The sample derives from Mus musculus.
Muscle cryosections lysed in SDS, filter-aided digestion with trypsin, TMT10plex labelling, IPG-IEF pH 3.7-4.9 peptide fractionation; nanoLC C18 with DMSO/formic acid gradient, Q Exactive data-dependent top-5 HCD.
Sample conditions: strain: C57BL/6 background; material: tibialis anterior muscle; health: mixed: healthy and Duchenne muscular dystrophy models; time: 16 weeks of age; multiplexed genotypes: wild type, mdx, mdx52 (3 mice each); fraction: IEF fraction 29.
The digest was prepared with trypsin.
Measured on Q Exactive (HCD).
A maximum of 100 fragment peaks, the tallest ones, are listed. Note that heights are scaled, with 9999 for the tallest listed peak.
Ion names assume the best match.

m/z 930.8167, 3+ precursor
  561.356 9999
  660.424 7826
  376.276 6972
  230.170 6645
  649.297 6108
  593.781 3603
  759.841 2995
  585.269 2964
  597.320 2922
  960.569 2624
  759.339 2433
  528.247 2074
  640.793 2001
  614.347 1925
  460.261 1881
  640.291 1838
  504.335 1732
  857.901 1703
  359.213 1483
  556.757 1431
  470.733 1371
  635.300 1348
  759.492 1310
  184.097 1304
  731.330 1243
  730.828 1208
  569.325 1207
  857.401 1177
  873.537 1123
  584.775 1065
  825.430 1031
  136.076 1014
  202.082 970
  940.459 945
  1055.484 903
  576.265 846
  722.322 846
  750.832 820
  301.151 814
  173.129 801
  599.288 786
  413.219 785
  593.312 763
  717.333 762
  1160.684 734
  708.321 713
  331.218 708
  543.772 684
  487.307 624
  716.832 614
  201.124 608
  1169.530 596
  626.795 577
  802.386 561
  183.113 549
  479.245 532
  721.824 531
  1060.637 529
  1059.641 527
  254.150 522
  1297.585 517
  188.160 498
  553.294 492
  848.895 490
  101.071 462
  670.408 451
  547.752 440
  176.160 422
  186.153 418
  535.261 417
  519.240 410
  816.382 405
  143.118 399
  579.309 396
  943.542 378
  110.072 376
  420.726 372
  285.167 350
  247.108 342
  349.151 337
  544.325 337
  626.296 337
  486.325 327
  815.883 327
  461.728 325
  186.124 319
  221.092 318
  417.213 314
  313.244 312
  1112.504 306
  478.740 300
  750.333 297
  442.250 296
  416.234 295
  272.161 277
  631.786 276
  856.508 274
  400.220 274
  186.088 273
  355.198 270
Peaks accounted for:
| m/z | ion |
|---|---|
| 376.276 | y1 |
| 504.335 | y2 |
| 561.356 | y3 |
| 660.424 | y4 |
| 759.492 | y5 |
| 873.537 | y6 |
| 960.569 | y7 |
| 1059.641 | y8 |
| 1160.684 | y9 |
| 359.213 | b1 |
| 460.261 | b2 |
| 597.320 | b3 |
| 825.430 | b4 |
| 413.219 | b4++ |
| 940.459 | b5 |
| 470.733 | b5++ |
| 1055.484 | b6 |
| 528.247 | b6++ |
| 1112.504 | b7 |
| 556.757 | b7++ |
| 1169.530 | b8 |
| 585.269 | b8++ |
| 1297.585 | b9 |
| 649.297 | b9++ |
| 730.828 | b10++ |
| 759.339 | b11++ |
| 815.883 | b12++ |
| 486.325 | y2-H2O |
| 487.307 | y2-NH3 |
| 544.325 | y3-NH3 |
| 856.508 | y6-NH3 |
| 943.542 | y7-NH3 |
| 442.250 | b2-H2O |
| 579.309 | b3-H2O |
| 461.728 | b5-H2O++ |
| 519.240 | b6-H2O++ |
| 547.752 | b7-H2O++ |
| 576.265 | b8-H2O++ |
| 640.291 | b9-H2O++ |
| 721.824 | b10-H2O++ |
| 722.322 | b10-NH3++ |
| 750.333 | b11-H2O++ |
| 750.832 | b11-NH3++ |
| 857.401 | b13-H2O++ |
| 331.218 | a1 |
| 569.325 | a3 |
| 173.129 | int TV-CO |
| 183.113 | int TV-H2O |
| 186.088 | int GQ |
| 201.124 | int TV |
| 202.082 | int SN |
| 221.092 | int YG |
| 254.150 | int GIT-H2O |
| 272.161 | int GIT |
| 301.151 | int VSN |
| 349.151 | int GQY |
| 400.220 | int VSNV |
| 101.071 | imm Q |
| 110.072 | imm H |
| 136.076 | imm Y |
| 230.170 | cleaved tag |
| 640.793 | b9-H2O++ iso1 |
| 731.330 | b10++ iso1 |
| 759.841 | b11++ iso1 |
| 816.382 | b12++ iso1 |
| 857.901 | b13-H2O++ iso1 |
| 1060.637 | y8 iso1 |
Proposed sequence: [+229.1629]-ETHK[+100.0160]DDGGQYGITVSNVVGQK[+229.1629]
Estimated confidence: good, 90%
Modified residues: a TMT 6/10/11-plex tag on the N-terminus, succinylation on K4 and a TMT 6/10/11-plex tag on K21 | Elemental formula: C114[13C]8H194N30[15N]2O42 | Calculated mass: 2789.4237 Da | Precursor error: +1.6 ppm | Intensity explained: 81% | Residues whose order the peaks leave open: none